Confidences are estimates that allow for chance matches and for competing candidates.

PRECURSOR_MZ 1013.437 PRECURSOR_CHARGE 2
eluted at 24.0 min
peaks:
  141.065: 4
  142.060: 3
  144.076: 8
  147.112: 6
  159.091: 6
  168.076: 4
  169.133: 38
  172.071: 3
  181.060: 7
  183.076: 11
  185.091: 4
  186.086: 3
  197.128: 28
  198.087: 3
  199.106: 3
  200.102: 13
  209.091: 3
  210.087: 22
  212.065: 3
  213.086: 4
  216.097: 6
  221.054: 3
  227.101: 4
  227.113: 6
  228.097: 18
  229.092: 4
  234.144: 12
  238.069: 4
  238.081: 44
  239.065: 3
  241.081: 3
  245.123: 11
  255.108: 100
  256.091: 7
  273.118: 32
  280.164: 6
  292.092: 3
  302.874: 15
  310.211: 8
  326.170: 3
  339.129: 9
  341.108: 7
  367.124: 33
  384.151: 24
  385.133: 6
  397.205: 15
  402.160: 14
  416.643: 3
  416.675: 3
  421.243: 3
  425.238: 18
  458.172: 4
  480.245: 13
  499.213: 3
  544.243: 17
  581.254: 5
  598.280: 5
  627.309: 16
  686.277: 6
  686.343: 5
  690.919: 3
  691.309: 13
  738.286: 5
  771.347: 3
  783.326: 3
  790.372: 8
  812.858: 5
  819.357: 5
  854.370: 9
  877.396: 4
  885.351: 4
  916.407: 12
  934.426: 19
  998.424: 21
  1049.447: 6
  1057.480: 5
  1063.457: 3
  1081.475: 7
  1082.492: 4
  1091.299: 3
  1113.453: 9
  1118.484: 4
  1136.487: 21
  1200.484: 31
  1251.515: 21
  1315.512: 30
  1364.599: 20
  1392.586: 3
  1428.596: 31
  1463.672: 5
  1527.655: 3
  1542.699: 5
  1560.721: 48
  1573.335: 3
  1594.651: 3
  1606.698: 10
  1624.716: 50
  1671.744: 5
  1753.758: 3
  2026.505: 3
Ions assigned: 255.108 = b2-H2O; 1624.716 = y14; 1560.721 = y14-CH4SO; 169.133 = PV-CO internal; 273.118 = b2; 1428.596 = y12; 1200.484 = y10; 1315.512 = y11; 197.128 = PV internal; 384.151 = b3-H2O; 998.424 = y8; 1136.487 = y10-CH4SO; 1251.515 = y11-CH4SO; 1364.599 = y12-CH4SO; 934.426 = y8-CH4SO; 425.238 = PVLD internal; 544.243 = y4; 627.309 = y5-CH4SO; 397.205 = y3; 402.160 = b3; 480.245 = y4-CH4SO; 691.309 = y5; 234.144 = y2; 245.123 = a2; 1606.698 = y14-H2O; 854.370 = y6; 1113.453 = y9; 310.211 = PVL internal; 790.372 = y6-CH4SO; 144.076 = a1; 256.091 = b2-NH3; 147.112 = y1; 385.133 = b3-NH3; 1049.447 = y9-CH4SO; 598.280 = b5; 1463.672 = y13-CH4SO; 581.254 = b5-NH3; 812.858 = y14^2; 227.101 = EP internal; 458.172 = YFM(ox) internal; 326.170 = EPV internal; 1753.758 = y15; 172.071 = b1; 199.106 = EP-CO internal; 499.213 = b4; 1527.655 = y13; 209.091 = EP-H2O internal
Call: (cam)-NTEPVLDSDGSYFM(ox)YSK (confidence 0.85); else none of these (confidence 0.15)
Theoretical neutral mass: 2024.8673 Da; Explained intensity: 68%; Bond coverage: 15 of 16; Order taken from the database: G10-S11

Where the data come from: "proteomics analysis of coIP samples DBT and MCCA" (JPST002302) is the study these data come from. Organism of origin: Mus musculus. Experimental condition: genotype: wild type; treatment: anti-MCCA antibody pull-down. Digest: trypsin. Mass spectrometer: Q Exactive. Fragmentation method: HCD.